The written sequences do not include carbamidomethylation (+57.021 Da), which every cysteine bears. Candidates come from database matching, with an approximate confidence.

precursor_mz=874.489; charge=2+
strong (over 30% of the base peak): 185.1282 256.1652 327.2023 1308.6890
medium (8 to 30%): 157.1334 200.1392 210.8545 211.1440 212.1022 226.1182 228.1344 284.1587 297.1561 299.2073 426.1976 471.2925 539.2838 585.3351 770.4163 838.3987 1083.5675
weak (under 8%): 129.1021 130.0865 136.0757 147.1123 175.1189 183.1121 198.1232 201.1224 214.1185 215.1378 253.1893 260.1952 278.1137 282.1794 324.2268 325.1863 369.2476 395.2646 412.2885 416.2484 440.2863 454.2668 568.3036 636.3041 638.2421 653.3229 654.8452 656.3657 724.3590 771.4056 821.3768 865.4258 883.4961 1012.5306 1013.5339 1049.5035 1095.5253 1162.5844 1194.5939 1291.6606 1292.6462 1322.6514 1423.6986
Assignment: AIAAIPQAEINANPNIK (confidence 0.99)
Theoretical neutral mass: 1746.9628 Da
Explained intensity: 83%
Backbone bonds with an ion: 13 of 16
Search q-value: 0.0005
Neutral mass: 1746.963 Da
Fragment annotation: 129.1021 -> y1-H2O, 130.0865 -> y1-NH3, 147.1123 -> y1, 157.1334 -> a2, 185.1282 -> b2, 198.1232 -> internal PQ-CO, 200.1392 -> internal IN-CO, 211.1440 -> internal IP, 212.1022 -> internal NP, 226.1182 -> internal PQ, 228.1344 -> internal IN, 256.1652 -> b3, 260.1952 -> y2, 282.1794 -> internal AIP, 297.1561 -> internal PQA, 299.2073 -> a4, 325.1863 -> internal PNI, 327.2023 -> b4, 369.2476 -> internal IAAI, 412.2885 -> a5, 426.1976 -> internal PQAE, 440.2863 -> b5, 454.2668 -> y4-NH3, 471.2925 -> y4, 539.2838 -> internal PQAEI, 568.3036 -> y5-NH3, 585.3351 -> y5, 653.3229 -> internal PQAEIN, 654.8452 -> y12²⁺, 656.3657 -> y6, 770.4163 -> y7, 883.4961 -> y8, 1012.5306 -> y9, 1083.5675 -> y10, 1194.5939 -> y11-NH3, 1291.6606 -> y12-NH3, 1292.6462 -> y12-NH3+i, 1308.6890 -> y12

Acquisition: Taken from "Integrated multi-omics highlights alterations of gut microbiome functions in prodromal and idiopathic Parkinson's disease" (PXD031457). Experimental condition: organism: human gut metagenome; material: feces. Digestion protease: trypsin. What were the spectra measured on? Q Exactive HF.